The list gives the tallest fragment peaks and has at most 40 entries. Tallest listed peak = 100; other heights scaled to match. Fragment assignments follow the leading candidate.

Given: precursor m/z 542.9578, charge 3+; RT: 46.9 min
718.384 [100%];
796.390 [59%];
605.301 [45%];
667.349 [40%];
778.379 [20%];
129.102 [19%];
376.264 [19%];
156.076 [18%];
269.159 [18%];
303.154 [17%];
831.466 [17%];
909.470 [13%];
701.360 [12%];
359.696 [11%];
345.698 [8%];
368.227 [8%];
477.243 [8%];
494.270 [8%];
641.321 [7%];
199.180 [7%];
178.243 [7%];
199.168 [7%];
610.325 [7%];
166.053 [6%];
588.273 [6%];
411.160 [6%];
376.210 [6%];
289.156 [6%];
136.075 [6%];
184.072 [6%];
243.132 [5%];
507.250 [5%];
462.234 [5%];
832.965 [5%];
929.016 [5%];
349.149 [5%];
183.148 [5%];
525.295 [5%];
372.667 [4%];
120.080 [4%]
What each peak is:
y1 +H	156.08
y2 +L	269.16
y3 +V	368.23
y5 +NQ	610.33
y6 +G	667.35
y7 +E	796.39
y8 +I	909.47
b4	477.24
b5 +Q	605.30
b5++	303.15
b6 +L	718.38
b6++	359.70
b7 +I	831.47
y7-H2O	778.38
b2-H2O++	120.08
b5-NH3	588.27
b6-NH3	701.36
int(IE)	243.13
int(QGY)	349.15
int(GYQL)	462.23
imm. Y	136.08
Peptide: KQGYQLIEGNQVLH (firm)
PTMs: none
Formula: C72H115N21O22
Intensity explained: 75%
Backbone bonds with an ion: 9 of 13
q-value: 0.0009
Source protein: Complement C1r subcomponent (C1R, P00736)
Position in protein: 339-352
Taxon: Homo sapiens

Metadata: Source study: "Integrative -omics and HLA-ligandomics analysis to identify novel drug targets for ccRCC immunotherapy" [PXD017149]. The sample material stems from Homo sapiens. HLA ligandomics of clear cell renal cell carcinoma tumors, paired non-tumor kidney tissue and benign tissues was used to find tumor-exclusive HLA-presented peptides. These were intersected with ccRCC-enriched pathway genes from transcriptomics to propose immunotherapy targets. The sample: material: tumor tissue; clinical group: clear cell renal cell carcinoma; extract: HLA class II peptides (Tü39 and L243 immunoprecipitation). Keep in mind that nobody digested this sample with a protease before measuring it. Instrument and fragmentation method: LTQ Orbitrap, HCD.